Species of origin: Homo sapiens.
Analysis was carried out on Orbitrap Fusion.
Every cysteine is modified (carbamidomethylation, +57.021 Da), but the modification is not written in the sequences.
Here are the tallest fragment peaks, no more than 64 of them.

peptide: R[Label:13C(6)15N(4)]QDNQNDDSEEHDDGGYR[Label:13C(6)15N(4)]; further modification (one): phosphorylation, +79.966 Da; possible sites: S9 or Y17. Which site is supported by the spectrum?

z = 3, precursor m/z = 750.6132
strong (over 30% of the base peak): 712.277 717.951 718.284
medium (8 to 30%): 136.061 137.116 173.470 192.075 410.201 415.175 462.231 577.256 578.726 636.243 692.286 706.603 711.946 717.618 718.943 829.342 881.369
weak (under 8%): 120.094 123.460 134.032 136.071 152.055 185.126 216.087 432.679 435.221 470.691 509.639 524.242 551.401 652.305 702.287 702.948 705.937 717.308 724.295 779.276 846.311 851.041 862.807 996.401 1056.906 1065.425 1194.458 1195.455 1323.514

The site is S9, that is, R[Label:13C(6)15N(4)]QDNQNDDS[Phospho]EEHDDGGYR[Label:13C(6)15N(4)]. y7(2+) at 415.175, y4 at 462.231 and y6 at 692.286 will fit S9 but will not fit Y17.

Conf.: confident, 99%
Fragment matches:
m/z 185.126: y1
m/z 410.201: b3
m/z 415.175: y7(2+)
m/z 432.679: b7-17(2+)
m/z 462.231: y4
m/z 470.691: y8-18(2+)
m/z 524.242: b4
m/z 577.256: y5
m/z 578.726: y10-98(2+)
m/z 636.243: y11-98(2+)
m/z 652.305: b5
m/z 692.286: y6
m/z 717.951: precursor-98(3+)
m/z 718.284: precursor-98(3+) 13C
m/z 829.342: y7
m/z 881.369: b7
m/z 996.401: b8
m/z 1065.425: b9-98
m/z 1194.458: b10-98
m/z 1195.455: b10-98 13C
m/z 1323.514: b11-98